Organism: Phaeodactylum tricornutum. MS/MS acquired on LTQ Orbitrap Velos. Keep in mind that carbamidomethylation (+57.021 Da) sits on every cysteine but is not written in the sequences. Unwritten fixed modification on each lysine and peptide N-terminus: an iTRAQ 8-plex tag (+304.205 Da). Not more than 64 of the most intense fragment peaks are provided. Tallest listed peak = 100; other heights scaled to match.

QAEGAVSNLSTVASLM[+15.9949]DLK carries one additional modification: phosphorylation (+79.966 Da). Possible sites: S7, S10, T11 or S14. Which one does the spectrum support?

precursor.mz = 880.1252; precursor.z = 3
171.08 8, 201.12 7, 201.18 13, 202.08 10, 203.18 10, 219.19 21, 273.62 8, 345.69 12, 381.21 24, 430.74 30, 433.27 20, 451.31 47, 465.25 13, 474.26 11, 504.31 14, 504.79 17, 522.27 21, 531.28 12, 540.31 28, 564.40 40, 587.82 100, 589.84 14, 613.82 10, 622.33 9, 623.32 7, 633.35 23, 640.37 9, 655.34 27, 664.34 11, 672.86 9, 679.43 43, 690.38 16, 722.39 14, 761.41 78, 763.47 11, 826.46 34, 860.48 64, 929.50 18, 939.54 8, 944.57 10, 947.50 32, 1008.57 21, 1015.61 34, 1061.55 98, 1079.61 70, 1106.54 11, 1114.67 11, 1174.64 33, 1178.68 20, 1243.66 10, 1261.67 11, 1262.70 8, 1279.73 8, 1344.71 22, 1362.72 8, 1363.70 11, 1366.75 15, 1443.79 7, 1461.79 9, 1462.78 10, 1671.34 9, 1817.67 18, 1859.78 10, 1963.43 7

The site is S14, that is, QAEGAVSNLSTVAS[+79.9663]LM[+15.9949]DLK. Ion(s) y(6) at 1106.54, b(11) at 1362.72 and b(12) at 1461.79: match for S14, no match for T11. The site that agrees with y(6) at 1106.54, b(10) at 1261.67 and b(12) at 1461.79 is S14 and not S10. Fits S14, not S7: b(7) at 947.50, b(8) at 1061.55 and b(9) at 1174.64.

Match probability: 99%
Fragment ions: int LS 201.12, int SN 202.08, b(1) 433.27, y(1) 451.31, b(2) 504.31, y(6)-H3PO4++ 504.79, y(7)-H3PO4++ 540.31, y(2) 564.40, y(8)-H3PO4++ 589.84, b(3) 633.35, y(9)-H3PO4++ 640.37, y(3) 679.43, b(4) 690.38, b(5) 761.41, y(4) 826.46, b(6) 860.48, b(7)-H2O 929.50, y(5) 939.54, b(7) 947.50, y(6)-H3PO4 1008.57, b(8) 1061.55, y(7)-H3PO4 1079.61, y(6) 1106.54, b(9) 1174.64, y(8)-H3PO4 1178.68, b(10)-H2O 1243.66, b(10) 1261.67, y(9)-H3PO4 1279.73, b(11)-H2O 1344.71, b(11) 1362.72, b(11) isotope 1363.70, y(10)-H3PO4 1366.75, b(12)-H2O 1443.79, b(12) 1461.79, b(12) isotope 1462.78